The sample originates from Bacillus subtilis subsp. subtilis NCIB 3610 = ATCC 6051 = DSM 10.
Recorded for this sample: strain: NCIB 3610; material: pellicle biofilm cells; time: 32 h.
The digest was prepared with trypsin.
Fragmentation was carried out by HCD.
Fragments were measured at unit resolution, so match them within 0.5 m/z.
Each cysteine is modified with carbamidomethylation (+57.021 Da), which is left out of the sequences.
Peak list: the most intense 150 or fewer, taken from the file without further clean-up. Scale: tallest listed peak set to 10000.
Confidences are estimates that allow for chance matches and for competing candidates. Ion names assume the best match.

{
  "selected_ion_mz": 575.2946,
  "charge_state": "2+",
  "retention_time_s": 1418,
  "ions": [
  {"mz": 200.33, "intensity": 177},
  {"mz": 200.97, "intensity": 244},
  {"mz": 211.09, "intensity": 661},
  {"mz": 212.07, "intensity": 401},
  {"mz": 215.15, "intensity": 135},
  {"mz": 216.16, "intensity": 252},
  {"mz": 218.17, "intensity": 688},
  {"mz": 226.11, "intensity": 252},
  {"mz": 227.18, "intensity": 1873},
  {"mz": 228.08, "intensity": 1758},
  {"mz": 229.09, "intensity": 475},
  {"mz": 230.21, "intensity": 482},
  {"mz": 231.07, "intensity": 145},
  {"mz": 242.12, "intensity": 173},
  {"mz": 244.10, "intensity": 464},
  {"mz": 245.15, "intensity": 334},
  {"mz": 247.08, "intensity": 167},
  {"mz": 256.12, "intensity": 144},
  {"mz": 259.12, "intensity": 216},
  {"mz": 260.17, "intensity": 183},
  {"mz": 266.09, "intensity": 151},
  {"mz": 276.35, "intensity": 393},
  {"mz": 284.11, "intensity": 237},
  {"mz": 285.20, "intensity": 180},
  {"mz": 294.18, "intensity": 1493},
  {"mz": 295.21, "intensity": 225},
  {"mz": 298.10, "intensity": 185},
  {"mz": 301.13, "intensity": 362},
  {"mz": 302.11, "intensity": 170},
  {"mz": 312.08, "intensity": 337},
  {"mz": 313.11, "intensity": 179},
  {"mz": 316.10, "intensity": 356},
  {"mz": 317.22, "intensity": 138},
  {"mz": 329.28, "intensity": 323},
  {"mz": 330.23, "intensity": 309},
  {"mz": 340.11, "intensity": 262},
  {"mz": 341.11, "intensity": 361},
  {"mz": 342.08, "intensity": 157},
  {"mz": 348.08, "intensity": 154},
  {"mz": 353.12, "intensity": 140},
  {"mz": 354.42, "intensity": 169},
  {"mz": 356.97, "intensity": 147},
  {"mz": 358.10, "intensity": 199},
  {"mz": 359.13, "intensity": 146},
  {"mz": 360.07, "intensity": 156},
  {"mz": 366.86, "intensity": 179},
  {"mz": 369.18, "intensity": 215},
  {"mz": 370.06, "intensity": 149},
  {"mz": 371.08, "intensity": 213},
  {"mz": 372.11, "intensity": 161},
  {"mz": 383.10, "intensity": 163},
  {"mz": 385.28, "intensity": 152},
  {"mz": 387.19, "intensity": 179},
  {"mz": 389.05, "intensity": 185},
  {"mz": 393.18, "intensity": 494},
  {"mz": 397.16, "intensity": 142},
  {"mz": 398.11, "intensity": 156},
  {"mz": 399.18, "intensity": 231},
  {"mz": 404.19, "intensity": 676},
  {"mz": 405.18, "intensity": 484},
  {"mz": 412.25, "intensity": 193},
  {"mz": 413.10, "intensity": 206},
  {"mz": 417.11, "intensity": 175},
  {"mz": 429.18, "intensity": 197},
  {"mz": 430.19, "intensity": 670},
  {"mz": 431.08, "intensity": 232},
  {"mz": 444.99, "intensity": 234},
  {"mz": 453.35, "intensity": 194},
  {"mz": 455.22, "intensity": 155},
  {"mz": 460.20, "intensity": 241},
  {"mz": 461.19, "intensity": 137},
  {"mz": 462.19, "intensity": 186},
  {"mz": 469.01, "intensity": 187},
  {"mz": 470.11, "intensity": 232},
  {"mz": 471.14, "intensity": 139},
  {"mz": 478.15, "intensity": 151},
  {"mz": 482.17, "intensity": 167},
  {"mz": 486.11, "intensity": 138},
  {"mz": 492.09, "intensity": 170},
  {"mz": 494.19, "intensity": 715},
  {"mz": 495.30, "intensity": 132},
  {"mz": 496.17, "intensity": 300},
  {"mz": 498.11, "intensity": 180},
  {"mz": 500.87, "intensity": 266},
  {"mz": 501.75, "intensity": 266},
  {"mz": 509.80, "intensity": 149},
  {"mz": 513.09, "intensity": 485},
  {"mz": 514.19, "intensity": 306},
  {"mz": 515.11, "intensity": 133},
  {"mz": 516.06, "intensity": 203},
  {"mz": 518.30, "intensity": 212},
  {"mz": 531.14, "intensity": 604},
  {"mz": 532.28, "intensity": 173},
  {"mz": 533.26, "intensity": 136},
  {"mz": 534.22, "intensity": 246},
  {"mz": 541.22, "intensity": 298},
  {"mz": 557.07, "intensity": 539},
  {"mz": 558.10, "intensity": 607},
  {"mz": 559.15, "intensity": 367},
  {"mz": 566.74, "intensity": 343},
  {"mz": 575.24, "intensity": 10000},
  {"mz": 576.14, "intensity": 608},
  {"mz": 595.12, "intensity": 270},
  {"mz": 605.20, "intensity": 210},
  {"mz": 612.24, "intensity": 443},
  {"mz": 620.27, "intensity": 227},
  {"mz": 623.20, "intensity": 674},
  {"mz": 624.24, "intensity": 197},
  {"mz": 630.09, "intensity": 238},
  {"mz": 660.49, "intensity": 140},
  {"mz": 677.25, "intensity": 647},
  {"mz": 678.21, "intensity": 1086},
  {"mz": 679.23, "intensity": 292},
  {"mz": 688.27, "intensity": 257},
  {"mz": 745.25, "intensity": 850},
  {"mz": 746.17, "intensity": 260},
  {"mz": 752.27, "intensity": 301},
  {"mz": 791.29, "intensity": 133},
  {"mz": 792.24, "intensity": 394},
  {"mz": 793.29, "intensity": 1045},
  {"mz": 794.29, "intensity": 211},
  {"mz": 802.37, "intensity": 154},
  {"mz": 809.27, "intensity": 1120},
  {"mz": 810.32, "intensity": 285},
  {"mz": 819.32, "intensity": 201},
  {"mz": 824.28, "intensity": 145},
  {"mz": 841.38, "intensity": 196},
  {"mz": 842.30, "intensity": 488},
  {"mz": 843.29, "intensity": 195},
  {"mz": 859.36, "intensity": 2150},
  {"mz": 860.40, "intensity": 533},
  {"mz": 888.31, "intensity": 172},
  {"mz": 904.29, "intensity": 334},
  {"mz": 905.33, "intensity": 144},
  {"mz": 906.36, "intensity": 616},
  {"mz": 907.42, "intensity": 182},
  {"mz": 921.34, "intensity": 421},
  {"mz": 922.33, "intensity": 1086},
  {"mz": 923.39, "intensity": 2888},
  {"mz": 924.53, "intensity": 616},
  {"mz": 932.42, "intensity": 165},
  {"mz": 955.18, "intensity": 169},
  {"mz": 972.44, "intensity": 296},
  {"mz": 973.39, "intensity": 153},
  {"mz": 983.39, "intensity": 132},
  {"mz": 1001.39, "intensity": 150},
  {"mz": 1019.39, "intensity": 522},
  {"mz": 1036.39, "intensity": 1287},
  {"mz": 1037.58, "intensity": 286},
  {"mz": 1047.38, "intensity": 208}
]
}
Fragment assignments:
294.18	y2
393.18	y3
494.19	y4
623.20	y5
312.08	y5++
752.27	y6
809.27	y7
923.39	y8
1036.39	y9
227.18	b2
341.11	b3
398.11	b4
605.20	y5-H2O
791.29	y7-H2O
792.24	y7-NH3
906.36	y8-NH3
1019.39	y9-NH3
495.30	y4 isotope
624.24	y5 isotope
810.32	y7 isotope
907.42	y8-NH3 isotope
924.53	y8 isotope
1037.58	y9 isotope
Candidates, best first: {"LLNGEETVM[+15.9949]K": 0.99}
Molecular formula: C48H84N12O18S | Theoretical neutral mass: 1148.5747 Da | Precursor error: -0.1 ppm | Intensity explained: 24% | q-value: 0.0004 | Protein: Aconitate hydratase A (citB, P09339) | Protein positions: 429-438 | Organism: Bacillus subtilis